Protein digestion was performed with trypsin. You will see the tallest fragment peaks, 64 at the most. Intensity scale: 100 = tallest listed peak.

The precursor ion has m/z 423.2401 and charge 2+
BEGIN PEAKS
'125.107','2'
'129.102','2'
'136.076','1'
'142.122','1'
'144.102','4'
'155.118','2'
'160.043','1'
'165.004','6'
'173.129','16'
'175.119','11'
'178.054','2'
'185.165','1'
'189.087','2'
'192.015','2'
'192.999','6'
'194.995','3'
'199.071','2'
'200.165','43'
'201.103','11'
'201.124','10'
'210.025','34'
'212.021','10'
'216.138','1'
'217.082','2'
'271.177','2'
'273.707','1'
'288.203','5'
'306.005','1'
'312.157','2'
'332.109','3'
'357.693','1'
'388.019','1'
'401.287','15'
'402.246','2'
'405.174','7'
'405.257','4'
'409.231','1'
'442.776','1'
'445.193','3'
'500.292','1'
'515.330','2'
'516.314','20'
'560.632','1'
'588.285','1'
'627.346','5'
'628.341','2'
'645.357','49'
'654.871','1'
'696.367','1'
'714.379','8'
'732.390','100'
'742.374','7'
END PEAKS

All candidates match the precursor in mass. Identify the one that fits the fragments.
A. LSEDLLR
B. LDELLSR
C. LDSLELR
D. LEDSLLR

A, which is LSEDLLR. Totals of matched b and y ions: 8 for A, 2 for B, 3 for C and 5 for D.

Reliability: confident
What each peak is: a2 (173.129), y1 (175.119), internal-SE-CO (189.087), internal-SE-H2O (199.071), b2 (201.124), internal-SE (217.082), y2-NH3 (271.177), y2 (288.203), b3-H2O (312.157), internal-SED (332.109), y6-H2O^2 (357.693), y3 (401.287), b4 (445.193), y4 (516.314), y5-H2O (627.346), y5 (645.357), y6-H2O (714.379), y6 (732.390)